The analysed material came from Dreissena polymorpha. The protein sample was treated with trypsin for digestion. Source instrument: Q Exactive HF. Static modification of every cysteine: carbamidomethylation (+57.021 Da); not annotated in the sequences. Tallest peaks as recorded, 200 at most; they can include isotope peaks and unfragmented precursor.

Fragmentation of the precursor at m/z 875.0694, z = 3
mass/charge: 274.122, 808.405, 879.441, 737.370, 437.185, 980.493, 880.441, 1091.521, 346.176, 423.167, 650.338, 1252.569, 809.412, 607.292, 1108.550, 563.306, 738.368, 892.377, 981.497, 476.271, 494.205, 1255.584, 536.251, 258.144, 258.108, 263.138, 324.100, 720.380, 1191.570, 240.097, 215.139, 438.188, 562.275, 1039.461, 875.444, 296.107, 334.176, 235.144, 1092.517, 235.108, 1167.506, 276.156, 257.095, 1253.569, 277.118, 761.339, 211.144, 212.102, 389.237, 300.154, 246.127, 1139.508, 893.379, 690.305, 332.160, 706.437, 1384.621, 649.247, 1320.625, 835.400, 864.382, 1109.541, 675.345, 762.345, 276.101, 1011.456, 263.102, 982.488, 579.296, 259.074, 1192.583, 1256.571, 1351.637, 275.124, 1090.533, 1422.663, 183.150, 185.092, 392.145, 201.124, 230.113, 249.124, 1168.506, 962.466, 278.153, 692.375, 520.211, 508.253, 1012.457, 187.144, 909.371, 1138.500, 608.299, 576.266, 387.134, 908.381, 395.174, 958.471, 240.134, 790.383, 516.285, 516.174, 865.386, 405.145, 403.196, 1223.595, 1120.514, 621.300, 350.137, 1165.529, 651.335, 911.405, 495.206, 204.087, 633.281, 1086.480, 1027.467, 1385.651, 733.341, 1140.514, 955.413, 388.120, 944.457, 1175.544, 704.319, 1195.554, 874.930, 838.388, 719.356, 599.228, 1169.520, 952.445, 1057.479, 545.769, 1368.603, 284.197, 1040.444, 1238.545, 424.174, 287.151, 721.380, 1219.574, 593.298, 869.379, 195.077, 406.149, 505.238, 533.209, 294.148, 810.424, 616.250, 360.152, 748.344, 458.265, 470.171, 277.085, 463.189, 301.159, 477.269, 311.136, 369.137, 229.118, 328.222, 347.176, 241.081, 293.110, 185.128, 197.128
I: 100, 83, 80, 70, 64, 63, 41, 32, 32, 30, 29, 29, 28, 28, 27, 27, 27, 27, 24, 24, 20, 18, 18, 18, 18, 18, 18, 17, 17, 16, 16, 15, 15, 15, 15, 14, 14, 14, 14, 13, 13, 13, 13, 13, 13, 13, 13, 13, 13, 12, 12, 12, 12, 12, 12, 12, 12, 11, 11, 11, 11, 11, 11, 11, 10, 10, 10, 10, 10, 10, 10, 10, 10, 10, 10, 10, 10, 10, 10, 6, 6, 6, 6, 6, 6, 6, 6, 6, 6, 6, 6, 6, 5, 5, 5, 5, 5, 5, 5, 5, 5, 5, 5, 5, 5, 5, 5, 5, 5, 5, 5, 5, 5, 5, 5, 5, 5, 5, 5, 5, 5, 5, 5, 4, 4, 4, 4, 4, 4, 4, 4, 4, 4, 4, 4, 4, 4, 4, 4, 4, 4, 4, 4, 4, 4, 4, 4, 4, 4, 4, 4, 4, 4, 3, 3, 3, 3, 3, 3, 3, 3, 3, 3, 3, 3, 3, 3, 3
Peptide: LCYVALDFEQEM[Oxidation]QTAASSSSLEK (firm)
PTMs: oxidation on M12
Mass error: +1.3 ppm
Explained intensity: 65%
Backbone bonds with an ion: 18 of 22
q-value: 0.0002
Residues the ladder does not order: L1-C2, F8-Q10, E22-K23
Assigned peaks:
mz,ion
274.122,b_2
808.405,y_8
879.441,y_9
737.370,y_7
437.185,b_3
980.493,y_10
880.441,y_9 M+1
1091.521,y_11-NH3
423.167,internal-CYV
650.338,y_6
809.412,y_8 M+1
607.292,b_5
1108.550,y_11
563.306,y_5
738.368,y_7 M+1
981.497,y_10 M+1
476.271,y_4
494.205,internal-CYVA
1255.584,y_12
536.251,b_4
258.144,y_2-H2O
258.108,internal-EQ
263.138,internal-YV
324.100,internal-CY
720.380,b_6
240.097,internal-EQ-H2O
438.188,b_3 M+1
296.107,internal-CY-CO
334.176,internal-YVA
235.144,internal-YV-CO
1092.517,y_11-NH3 M+1
235.108,internal-DF-CO
276.156,y_2
277.118,internal-FE
212.102,internal-QT-H2O
389.237,y_3
300.154,internal-ALD
246.127,a_2
1384.621,y_13
1320.625,y_13-CH4SO
835.400,b_7
276.101,internal-M[Oxidation]Q
263.102,internal-DF
579.296,a_5
259.074,internal-EM[Oxidation]-H2O
275.124,b_2 M+1
1090.533,y_11-H2O
392.145,internal-DFE
201.124,internal-SL
230.113,internal-QT
249.124,internal-FE-CO
962.466,y_10-H2O
608.299,b_5 M+1
387.134,internal-QEM[Oxidation]-H2O
790.383,y_8-H2O
405.145,internal-QEM[Oxidation]
495.206,internal-CYVA M+1
1175.544,y_21++
719.356,y_7-H2O
545.769,y_11-H2O++
1368.603,b_11
284.197,internal-VAL
1238.545,y_12-NH3
424.174,internal-CYV M+1
721.380,b_6 M+1
748.344,y_14-NH3++
458.265,y_4-H2O
277.085,internal-EM[Oxidation]
301.159,internal-ALD M+1
229.118,internal-LD
185.128,internal-AL